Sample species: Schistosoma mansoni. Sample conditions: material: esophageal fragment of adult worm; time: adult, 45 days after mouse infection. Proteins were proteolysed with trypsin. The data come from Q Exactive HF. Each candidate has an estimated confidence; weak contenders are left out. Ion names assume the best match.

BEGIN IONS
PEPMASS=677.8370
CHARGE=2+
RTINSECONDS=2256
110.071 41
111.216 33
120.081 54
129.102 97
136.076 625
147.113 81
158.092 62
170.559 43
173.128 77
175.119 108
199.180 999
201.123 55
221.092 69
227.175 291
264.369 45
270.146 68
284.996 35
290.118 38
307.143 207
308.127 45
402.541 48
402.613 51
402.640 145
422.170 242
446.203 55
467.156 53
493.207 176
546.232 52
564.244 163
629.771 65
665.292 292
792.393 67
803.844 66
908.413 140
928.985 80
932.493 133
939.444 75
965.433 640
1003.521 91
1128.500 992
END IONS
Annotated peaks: 147.113 is y1 +K | 307.143 is y2 +C(+57.02) | 422.170 is y3 +N(+0.98) | 493.207 is y4 +A | 564.244 is y5 +A | 665.292 is y6 +T | 908.413 is y9 +GSV | 965.433 is y10 +G | 1128.500 is y11 +Y | 227.175 is b2 +II | 129.102 is y1-H2O | 290.118 is y2-NH3 | 199.180 is a2 | 173.128 is int. VT-CO | 201.123 is int. VT | 221.092 is int. YG | 136.076 is imm(Y)
Sequence: IIYGGSVTAAN(+0.98)C(+57.02)K [very strong]
Modified residues: deamidation on N11 and carbamidomethylation on C12; Mass error: -0.3 ppm; Matched intensity: 77%; Backbone bonds with an ion: 9 of 12